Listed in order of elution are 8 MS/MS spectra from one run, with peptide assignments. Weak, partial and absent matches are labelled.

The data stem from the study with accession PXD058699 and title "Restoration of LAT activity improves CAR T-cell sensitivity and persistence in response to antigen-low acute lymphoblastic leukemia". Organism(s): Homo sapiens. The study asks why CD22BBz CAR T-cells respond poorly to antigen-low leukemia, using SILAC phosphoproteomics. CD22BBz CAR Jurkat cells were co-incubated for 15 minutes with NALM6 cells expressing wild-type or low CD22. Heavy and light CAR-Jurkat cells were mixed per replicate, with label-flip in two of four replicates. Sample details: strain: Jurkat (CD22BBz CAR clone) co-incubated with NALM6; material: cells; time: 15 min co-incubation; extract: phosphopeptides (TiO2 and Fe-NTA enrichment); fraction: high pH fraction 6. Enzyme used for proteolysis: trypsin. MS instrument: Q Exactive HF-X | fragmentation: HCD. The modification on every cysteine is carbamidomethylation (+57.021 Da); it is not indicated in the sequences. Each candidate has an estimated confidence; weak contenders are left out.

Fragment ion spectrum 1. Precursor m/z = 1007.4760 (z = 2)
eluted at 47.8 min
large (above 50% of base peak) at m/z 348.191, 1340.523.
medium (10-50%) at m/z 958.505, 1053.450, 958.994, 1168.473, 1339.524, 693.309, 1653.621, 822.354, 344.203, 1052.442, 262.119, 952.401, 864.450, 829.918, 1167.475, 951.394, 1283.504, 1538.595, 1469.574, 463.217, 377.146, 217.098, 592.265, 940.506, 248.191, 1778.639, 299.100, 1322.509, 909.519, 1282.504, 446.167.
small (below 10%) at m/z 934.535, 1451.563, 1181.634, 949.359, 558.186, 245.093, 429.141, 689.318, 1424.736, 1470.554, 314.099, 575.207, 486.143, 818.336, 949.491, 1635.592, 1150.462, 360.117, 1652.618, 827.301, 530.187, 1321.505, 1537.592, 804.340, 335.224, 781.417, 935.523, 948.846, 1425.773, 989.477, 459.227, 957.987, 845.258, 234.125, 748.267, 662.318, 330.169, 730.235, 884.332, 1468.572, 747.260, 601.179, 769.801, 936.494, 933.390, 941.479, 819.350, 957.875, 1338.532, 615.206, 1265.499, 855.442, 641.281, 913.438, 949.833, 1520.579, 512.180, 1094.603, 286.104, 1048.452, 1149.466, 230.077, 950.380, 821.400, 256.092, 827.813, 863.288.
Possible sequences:
1. STPS[Phospho]HGSVSSLNSTGSLSPK[Label:2H(4)] (doubtful, 35%)
2. S[Phospho]TPSHGSVSSLNSTGSLSPK[Label:2H(4)] (doubtful, 20%)
3. STPSHGS[Phospho]VSSLNSTGSLSPK[Label:2H(4)] (doubtful, 5%)
These differ only in where the modification sits.
Identified fragments for the first candidate: y2 = 248.191 | y3 = 335.224 | y16++ = 781.417 | y18-H3PO4++ = 864.450 | y18++ = 913.438 | y11 = 1094.603 | y12 = 1181.634

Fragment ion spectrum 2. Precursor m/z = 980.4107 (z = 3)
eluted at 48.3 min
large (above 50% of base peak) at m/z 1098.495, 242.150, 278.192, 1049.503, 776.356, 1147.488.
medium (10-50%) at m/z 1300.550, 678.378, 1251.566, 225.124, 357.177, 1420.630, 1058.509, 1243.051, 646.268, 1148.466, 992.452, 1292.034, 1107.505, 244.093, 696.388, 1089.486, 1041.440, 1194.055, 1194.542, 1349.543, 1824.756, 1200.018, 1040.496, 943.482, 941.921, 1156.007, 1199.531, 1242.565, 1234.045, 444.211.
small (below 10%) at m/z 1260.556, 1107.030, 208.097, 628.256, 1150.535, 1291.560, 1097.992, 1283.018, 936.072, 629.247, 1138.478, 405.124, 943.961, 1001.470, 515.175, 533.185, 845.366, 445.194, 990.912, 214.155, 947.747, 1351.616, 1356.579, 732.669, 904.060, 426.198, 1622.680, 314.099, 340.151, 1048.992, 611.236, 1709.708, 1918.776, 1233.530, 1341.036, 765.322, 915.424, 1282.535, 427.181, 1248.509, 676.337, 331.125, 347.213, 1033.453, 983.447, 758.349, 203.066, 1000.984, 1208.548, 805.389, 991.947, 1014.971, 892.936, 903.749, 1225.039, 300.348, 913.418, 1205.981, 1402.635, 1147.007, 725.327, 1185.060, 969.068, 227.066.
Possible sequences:
1. LQDSSDPDTGSEEEGSSR[Label:13C(6)]LS[Phospho]PPHS[Phospho]PR[Label:13C(6)] (fairly confident, 95%)
Modified residues: a heavy SILAC label on R18, phosphorylation on S20, phosphorylation on S24 and a heavy SILAC label on R26
Chemical formula: C99[13C]12H177N35O54P2
Mass error: +1.5 ppm
Bond coverage: 11 of 25
Order not shown by the fragments: L1-Q2, S5-D6, P7-D8, G10-E14, G15-S20, P22-H23, P25-R26
Identified fragments: internal DS = 203.066 | a2 = 214.155 | b2-NH3 = 225.124 | b2 = 242.150 | internal QD = 244.093 | y2 = 278.192 | internal QDS = 331.125 | y5++ = 340.151 | y3-H3PO4 = 347.213 | b3 = 357.177 | internal DSSD = 405.124 | b4-H2O = 426.198 | b4-NH3 = 427.181 | b4 = 444.211 | y3 = 445.194 | b6-H2O = 628.256 | b6-NH3 = 629.247 | b6 = 646.268 | y12-H3PO4++ = 676.337 | y6-H3PO4 = 678.378 | y12++ = 725.327 | y6-H2O = 758.349 | y6 = 776.356 | y14-H3PO4++ = 805.389 | y16-H3PO4++ = 913.418 | y17-H3PO4++ = 941.921 | p-H3PO4+++ = 947.747 | y17++ = 990.912 | y18-H3PO4++ = 992.452 | b20-H3PO4++ = 1033.453 | y18++ = 1041.440 | y20-H3PO4++ = 1098.495 | y20-H2O++ = 1138.478 | y20++ = 1147.488 | y21-H3PO4++ = 1156.007 | y22-H3PO4++ = 1199.531 | y22++ = 1248.509 | b24-H3PO4++ = 1282.535 | y23-H2O++ = 1283.018 | y23++ = 1292.034 | y24-H3PO4++ = 1300.550 | y24-NH3++ = 1341.036 | y24++ = 1349.543

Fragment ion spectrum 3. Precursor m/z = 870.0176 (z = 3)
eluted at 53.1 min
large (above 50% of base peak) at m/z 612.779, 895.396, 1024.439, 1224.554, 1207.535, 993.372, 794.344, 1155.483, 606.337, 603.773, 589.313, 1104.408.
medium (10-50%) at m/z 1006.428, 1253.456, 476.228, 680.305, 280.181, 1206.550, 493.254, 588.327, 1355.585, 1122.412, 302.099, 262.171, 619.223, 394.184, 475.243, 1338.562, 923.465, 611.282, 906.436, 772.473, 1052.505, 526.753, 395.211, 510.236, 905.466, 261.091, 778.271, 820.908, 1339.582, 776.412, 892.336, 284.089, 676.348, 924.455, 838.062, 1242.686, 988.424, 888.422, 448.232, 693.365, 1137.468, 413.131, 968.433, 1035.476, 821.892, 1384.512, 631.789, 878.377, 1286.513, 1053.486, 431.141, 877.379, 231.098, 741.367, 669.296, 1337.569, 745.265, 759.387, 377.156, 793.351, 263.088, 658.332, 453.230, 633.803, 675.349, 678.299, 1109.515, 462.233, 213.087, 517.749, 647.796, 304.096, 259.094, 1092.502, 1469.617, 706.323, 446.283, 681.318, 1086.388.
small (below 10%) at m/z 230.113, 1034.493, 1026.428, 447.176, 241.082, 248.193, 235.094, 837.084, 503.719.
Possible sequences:
1. QQHVISTEEGDMMETNS[Phospho]TDDEK[Label:2H(4)] (fairly confident, 95%)
Modified residues: phosphorylation on S17 and a SILAC label on K22
Chemical formula: C99H155[2H]4N28O48PS2
Mass error: +0.7 ppm
Bond coverage: 17 of 21
Order not shown by the fragments: Q1-H3, T7-E8, E21-K22
Identified fragments: internal TE-H2O = 213.087 | internal TE = 231.098 | internal MM-CO = 235.094 | internal EE-H2O = 241.082 | internal EE = 259.094 | internal ME = 261.091 | y2-H2O = 262.171 | internal MM = 263.088 | y2 = 280.181 | internal EGD-H2O = 284.089 | internal EGD = 302.099 | internal GDM = 304.096 | b3-NH3 = 377.156 | b3 = 394.184 | y3 = 395.211 | internal EEGD = 431.141 | internal STEE = 447.176 | b8-H2O++ = 453.230 | b8++ = 462.233 | b4-H2O = 475.243 | b4-NH3 = 476.228 | b4 = 493.254 | y4 = 510.236 | b9-H2O++ = 517.749 | b9++ = 526.753 | b5-H2O = 588.327 | b5-NH3 = 589.313 | b11-H2O++ = 603.773 | b5 = 606.337 | y5 = 611.282 | b11++ = 612.779 | b12-H2O++ = 669.296 | b6-H2O = 675.349 | b6-NH3 = 676.348 | b12++ = 678.299 | y6-H3PO4 = 680.305 | b6 = 693.365 | b7-H2O = 776.412 | y6 = 778.271 | y7-H3PO4 = 794.344 | y7 = 892.336 | y8-H3PO4 = 895.396 | b8-NH3 = 906.436 | b8 = 923.465 | y8 = 993.372 | y9-H3PO4 = 1024.439 | b9-H2O = 1034.493 | b9-NH3 = 1035.476 | b9 = 1052.505 | b10-NH3 = 1092.502 | y9-H2O = 1104.408 | b10 = 1109.515 | y9 = 1122.412 | y10-H3PO4 = 1155.483 | b11-H2O = 1206.550 | b11-NH3 = 1207.535 | b11 = 1224.554 | y10 = 1253.456 | y11-H3PO4 = 1286.513 | b12-H2O = 1337.569 | b12-NH3 = 1338.562 | b12 = 1355.585 | y11 = 1384.512 | b13-NH3 = 1469.617

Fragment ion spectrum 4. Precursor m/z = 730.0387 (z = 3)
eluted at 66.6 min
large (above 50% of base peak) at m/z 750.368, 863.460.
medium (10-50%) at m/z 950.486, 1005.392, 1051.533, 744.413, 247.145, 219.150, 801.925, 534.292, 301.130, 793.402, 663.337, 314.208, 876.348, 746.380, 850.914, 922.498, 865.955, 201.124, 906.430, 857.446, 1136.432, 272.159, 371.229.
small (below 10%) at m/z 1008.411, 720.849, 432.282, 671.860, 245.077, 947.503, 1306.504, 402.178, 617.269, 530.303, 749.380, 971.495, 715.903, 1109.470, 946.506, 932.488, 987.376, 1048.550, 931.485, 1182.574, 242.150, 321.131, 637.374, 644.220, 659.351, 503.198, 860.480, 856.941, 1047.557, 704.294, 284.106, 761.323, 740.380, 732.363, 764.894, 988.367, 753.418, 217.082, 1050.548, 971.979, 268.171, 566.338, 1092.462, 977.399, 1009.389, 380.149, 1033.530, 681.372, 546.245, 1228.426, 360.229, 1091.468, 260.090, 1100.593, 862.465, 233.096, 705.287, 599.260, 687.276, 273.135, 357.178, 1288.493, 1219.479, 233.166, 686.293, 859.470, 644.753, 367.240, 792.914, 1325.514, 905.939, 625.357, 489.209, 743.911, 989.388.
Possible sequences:
1. VFLQDGPAR[Label:13C(6)]PAS[Phospho]PEAGNTLR[Label:13C(6)] (confident, 99%)
Modified residues: a heavy SILAC label on R9, phosphorylation on S12 and a heavy SILAC label on R20
Chemical formula: C79[13C]12H147N28O32P
Mass error: +3.0 ppm
Bond coverage: 8 of 19
Order not shown by the fragments: V1-F2, P7-S12, P13-E14, G16-R20
Identified fragments: a2 = 219.150 | b2 = 247.145 | internal LQD = 357.178 | b3 = 360.229 | y5 = 566.338 | y6 = 637.374 | y14-H3PO4++ = 715.903 | y15-H3PO4++ = 744.413 | y7-NH3 = 749.380 | y14++ = 764.894 | y15++ = 793.402 | y16-H3PO4++ = 801.925 | y16++ = 850.914 | y8 = 863.460 | y17-H3PO4++ = 865.955 | y17-H2O++ = 905.939 | y17-NH3++ = 906.430 | y18-H3PO4++ = 922.498 | y9-H3PO4 = 932.488 | y18++ = 971.495 | y11-H3PO4 = 1100.593

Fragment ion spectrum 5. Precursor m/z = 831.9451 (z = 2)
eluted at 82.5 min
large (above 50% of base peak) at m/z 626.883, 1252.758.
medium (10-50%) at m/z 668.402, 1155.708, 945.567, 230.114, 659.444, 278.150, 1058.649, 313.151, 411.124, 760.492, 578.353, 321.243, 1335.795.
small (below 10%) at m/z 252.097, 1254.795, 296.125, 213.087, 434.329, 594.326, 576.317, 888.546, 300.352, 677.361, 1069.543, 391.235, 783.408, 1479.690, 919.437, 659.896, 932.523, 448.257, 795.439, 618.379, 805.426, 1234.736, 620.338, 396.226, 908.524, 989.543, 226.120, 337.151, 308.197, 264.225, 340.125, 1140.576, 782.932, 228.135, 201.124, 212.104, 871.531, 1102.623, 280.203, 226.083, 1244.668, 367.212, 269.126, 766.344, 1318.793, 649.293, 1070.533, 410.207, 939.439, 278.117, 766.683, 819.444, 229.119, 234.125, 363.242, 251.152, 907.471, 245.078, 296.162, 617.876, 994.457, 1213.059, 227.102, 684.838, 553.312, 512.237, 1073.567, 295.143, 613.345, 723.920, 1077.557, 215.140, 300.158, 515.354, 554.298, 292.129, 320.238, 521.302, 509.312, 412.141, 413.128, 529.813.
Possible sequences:
1. TQT[Phospho]PPLGQTPQLGLK[Label:2H(4)] (confident, 99%)
Modified residues: phosphorylation on T3 and a SILAC label on K15
Chemical formula: C70H116[2H]4N19O25P
Mass error: +3.9 ppm
Bond coverage: 11 of 14
Order not shown by the fragments: T1-Q2, P10-Q11, L14-K15
Identified fragments: b2-H2O = 212.104 | b2-NH3 = 213.087 | internal PQ = 226.120 | b2 = 230.114 | y2 = 264.225 | internal PPL = 308.197 | b3-H3PO4 = 313.151 | y3 = 321.243 | internal PLGQ = 396.226 | b4-H3PO4 = 410.207 | b3 = 411.124 | y4 = 434.329 | internal PQLGL = 509.312 | y11++ = 578.353 | internal PPLGQT = 594.326 | y12-H2O++ = 617.876 | y12-NH3++ = 618.379 | b6-H3PO4 = 620.338 | y12++ = 626.883 | y6 = 659.444 | y13-H3PO4++ = 668.402 | b7-H3PO4 = 677.361 | y7 = 760.492 | b8-H3PO4 = 805.426 | y8-NH3 = 871.531 | y8 = 888.546 | y9 = 945.567 | y10 = 1058.649 | y11 = 1155.708 | y12-H2O = 1234.736 | b12-H3PO4 = 1244.668 | y12 = 1252.758 | y13-H3PO4 = 1335.795

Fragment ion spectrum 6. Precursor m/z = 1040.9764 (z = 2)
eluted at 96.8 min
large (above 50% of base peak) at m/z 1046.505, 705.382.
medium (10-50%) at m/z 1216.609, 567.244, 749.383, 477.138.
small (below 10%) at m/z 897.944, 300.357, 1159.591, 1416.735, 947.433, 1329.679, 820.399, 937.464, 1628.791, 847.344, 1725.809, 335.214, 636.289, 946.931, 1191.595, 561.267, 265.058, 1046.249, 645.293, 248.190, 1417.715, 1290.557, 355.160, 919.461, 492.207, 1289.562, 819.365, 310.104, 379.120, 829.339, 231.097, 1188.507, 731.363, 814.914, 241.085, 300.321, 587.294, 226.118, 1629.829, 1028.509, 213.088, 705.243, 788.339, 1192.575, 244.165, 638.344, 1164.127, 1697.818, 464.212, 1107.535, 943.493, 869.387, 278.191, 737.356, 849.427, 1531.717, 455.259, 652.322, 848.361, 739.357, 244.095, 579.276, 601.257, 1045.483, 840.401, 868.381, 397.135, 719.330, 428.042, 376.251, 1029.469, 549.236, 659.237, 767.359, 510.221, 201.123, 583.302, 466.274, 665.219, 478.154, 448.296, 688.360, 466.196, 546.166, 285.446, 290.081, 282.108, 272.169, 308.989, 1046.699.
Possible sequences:
1. TSPS[Phospho]PDSLGLPEDPCLGPR[Label:13C(6)] (confident, 99%)
Modified residues: phosphorylation on S4 and a heavy SILAC label on R19
Chemical formula: C78[13C]6H136N23O34PS
Mass error: +4.9 ppm
Bond coverage: 12 of 18
Order not shown by the fragments: T1-S2, P3-S4, P5-D6, P11-E12, P14-C15, P18-R19
Identified fragments: internal SL = 201.123 | internal PD = 213.088 | internal PS[Phospho] = 265.058 | y2 = 278.191 | y3 = 335.214 | b4-H3PO4 = 355.160 | y4 = 448.296 | internal PS[Phospho]PD = 477.138 | b6-H3PO4 = 567.244 | b6 = 665.219 | y6-NH3 = 688.360 | y6 = 705.382 | b8-H3PO4 = 767.359 | y15++ = 814.914 | y7 = 820.399 | y16-H3PO4++ = 849.427 | y17-H3PO4++ = 897.944 | b10-H3PO4 = 937.464 | y17++ = 946.931 | y17++ 13C = 947.433 | y9-H2O = 1028.509 | y9-NH3 = 1029.469 | y9 = 1046.505 | y10 = 1159.591 | y11 = 1216.609 | y12 = 1329.679 | y13 = 1416.735 | y15 = 1628.791 | y16-H3PO4 = 1697.818

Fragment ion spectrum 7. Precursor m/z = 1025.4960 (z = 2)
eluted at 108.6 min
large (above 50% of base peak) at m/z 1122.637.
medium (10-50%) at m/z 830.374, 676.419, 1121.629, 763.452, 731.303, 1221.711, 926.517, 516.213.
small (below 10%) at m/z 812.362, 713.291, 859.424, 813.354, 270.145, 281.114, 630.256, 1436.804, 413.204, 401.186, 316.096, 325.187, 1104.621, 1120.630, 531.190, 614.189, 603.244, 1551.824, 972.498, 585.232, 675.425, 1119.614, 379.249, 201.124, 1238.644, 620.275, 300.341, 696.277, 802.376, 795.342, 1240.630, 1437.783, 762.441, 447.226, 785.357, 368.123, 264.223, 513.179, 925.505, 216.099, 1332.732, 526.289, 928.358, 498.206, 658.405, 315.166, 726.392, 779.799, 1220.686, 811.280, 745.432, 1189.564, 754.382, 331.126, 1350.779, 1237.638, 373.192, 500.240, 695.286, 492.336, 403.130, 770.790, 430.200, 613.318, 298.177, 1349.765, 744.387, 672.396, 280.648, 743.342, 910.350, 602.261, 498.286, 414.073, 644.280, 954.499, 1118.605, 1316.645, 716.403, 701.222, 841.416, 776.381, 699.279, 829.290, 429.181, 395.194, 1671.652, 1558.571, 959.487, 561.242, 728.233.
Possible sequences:
1. SLS[Phospho]MDSQVPVYSPSIDLK[Label:2H(4)] (fairly confident, 85%)
2. S[Phospho]LSMDSQVPVYSPSIDLK[Label:2H(4)] (doubtful, 10%)
These differ only in where the modification sits.
Modified residues: phosphorylation on S3 and a SILAC label on K18
Chemical formula: C86H137[2H]4N20O33PS
Mass error: +4.6 ppm
Bond coverage: 13 of 17
Order not shown by the fragments: S1-L2, P9-V10, P13-S14, L17-K18
Identified fragments for the first candidate: b2 = 201.124 | internal SQ = 216.099 | y2 = 264.223 | b3-H3PO4 = 270.145 | internal PSI = 298.177 | internal SQV = 315.166 | internal QVP = 325.187 | internal DSQ = 331.126 | b3 = 368.123 | y3 = 379.249 | b4-H3PO4 = 401.186 | internal PSID = 413.204 | internal S[Phospho]MD = 414.073 | internal PVYS = 447.226 | y4 = 492.336 | b5-H3PO4 = 516.213 | internal PSIDL = 526.289 | b6-H3PO4 = 603.244 | b5 = 614.189 | y6-H2O = 658.405 | y6 = 676.419 | b6 = 701.222 | b7-H3PO4 = 731.303 | y7 = 763.452 | b7-H2O = 811.280 | b7 = 829.290 | b8-H3PO4 = 830.374 | b8-H2O = 910.350 | y8 = 926.517 | b8 = 928.358 | y10-H2O = 1104.621 | y10 = 1122.637 | b11-H3PO4 = 1189.564 | y11 = 1221.711 | y12-NH3 = 1332.732 | y12 = 1349.765 | y12 13C = 1350.779 | y13 = 1436.804 | y14 = 1551.824

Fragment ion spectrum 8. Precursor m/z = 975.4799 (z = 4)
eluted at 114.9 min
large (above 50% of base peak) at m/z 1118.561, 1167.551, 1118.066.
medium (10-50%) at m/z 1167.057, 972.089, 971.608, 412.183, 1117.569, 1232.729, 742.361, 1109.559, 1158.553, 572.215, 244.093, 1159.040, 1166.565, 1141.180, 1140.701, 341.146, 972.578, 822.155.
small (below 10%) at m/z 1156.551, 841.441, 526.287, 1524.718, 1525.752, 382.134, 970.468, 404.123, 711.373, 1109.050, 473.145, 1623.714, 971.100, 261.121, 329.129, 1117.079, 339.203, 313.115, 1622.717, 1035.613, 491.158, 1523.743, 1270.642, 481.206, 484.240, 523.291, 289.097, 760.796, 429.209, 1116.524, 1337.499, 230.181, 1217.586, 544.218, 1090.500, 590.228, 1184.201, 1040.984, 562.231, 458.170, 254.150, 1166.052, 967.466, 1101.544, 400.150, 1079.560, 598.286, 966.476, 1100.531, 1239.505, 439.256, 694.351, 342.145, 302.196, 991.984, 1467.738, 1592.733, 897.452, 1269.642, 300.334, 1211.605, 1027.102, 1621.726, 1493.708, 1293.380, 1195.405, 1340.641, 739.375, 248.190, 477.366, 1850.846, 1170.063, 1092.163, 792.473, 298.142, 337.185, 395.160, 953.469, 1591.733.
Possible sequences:
1. LLEDS[Phospho]DS[Phospho]EDEAAPSPLQPALR[Label:13C(6)]PNPTAILDEAPK[Label:2H(4)]PK[Label:2H(4)] (fairly confident, 85%)
Modified residues: phosphorylation on S5, phosphorylation on S7, a heavy SILAC label on R21, a SILAC label on K33 and a SILAC label on K35
Chemical formula: C156[13C]6H256[2H]8N42O64P2
Mass error: +0.8 ppm
Bond coverage: 9 of 34
Order not shown by the fragments: L1-E10, Q17-L28, D29-A31, P32-K33, P34-K35
Identified fragments: y2-H2O = 230.181 | y2 = 248.190 | y4 = 477.366 | y21+++ = 760.796 | y7 = 792.473 | y23+++ = 822.155 | y19-NH3++ = 1027.102 | y19++ = 1035.613 | y20++ = 1092.163 | y21++ = 1140.701 | y22++ = 1184.201 | b10-H3PO4 = 1195.405 | y23++ = 1232.729 | b10 = 1293.380 | b12-H3PO4 = 1337.499